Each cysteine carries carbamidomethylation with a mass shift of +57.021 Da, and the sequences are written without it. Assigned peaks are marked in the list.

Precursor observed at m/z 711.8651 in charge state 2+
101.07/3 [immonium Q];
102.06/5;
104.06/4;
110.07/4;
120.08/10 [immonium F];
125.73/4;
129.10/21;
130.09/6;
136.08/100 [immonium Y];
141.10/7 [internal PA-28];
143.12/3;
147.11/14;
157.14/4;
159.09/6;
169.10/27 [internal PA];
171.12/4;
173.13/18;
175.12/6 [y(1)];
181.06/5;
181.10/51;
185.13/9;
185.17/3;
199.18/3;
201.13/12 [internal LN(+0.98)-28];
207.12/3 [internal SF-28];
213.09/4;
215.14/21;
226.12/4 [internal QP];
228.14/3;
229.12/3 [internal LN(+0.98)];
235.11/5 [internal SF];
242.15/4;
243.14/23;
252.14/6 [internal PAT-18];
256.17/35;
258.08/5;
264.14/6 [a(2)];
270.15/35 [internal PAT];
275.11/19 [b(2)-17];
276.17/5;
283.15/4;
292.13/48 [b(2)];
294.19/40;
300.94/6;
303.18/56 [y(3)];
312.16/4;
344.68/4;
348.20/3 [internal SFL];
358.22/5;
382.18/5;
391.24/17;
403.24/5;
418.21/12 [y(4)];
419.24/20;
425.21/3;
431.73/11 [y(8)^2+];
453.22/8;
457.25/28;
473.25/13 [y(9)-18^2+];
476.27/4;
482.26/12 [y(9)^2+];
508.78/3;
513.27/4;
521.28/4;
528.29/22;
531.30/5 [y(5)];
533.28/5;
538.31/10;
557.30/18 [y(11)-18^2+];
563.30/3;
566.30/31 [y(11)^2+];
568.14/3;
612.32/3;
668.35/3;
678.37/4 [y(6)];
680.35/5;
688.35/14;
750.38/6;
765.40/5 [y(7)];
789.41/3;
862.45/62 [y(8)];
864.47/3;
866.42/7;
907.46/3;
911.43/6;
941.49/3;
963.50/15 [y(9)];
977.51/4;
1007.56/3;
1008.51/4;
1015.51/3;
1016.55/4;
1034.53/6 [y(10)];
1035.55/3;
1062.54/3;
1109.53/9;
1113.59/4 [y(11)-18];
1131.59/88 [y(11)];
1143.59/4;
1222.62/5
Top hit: YQPATPSFLN(+0.98)AGR
Est. probability: 0.99
Modified residues: deamidation on N10; Formula: C64H95N17O20; Explained intensity: 53%; Measured neutral mass: 1421.716 Da

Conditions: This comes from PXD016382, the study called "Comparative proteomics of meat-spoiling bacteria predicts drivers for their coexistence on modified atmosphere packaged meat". Sample conditions: material: bacterial cells; medium: meat simulation medium; time: exponential growth phase. The protein sample was treated with trypsin for digestion. Which instrument and fragmentation? Q Exactive HF-X and HCD.